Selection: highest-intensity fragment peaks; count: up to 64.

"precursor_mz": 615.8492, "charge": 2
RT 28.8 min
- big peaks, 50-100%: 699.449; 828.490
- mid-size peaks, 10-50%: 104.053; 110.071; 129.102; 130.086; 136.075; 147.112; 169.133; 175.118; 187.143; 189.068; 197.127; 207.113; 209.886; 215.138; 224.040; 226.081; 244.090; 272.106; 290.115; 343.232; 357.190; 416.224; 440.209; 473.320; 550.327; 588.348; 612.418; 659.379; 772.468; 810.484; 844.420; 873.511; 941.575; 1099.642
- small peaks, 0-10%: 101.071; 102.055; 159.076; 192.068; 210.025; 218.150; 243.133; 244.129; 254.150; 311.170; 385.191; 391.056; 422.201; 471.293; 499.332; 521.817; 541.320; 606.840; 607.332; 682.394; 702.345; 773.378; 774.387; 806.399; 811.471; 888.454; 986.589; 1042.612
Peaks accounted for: 102.055 is imm. E, 104.053 is imm. M, 129.102 is y1-H2O, 130.086 is y1-NH3, 147.112 is y1, 159.076 is internal GT, 169.133 is internal PV-CO, 187.143 is internal TI-CO, 189.068 is b2, 197.127 is internal PV, 215.138 is internal TI, 243.133 is internal IE, 272.106 is b3-H2O, 290.115 is b3, 343.232 is y3, 385.191 is b4-H2O, 471.293 is y8²⁺, 499.332 is y4, 521.817 is y9²⁺, 541.320 is y10-H2O²⁺, 550.327 is y10²⁺, 606.840 is prec-H2O²⁺, 607.332 is prec-NH3²⁺, 612.418 is y5, 699.449 is y6, 810.484 is y7-H2O, 811.471 is y7-NH3, 828.490 is y7, 888.454 is b8, 941.575 is y8, 1042.612 is y9, 1099.642 is y10
Interpretation: MGTIESLRPVK
Estimated probability: 99%
PTMs: none
Molecular formula: C53H95N15O16S
Monoisotopic mass: 1229.6802 Da
Bond coverage: 9 of 10
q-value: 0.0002
Observed mass: 1229.684 Da

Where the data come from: Protease used: trypsin. The measurements were made on Q Exactive HF.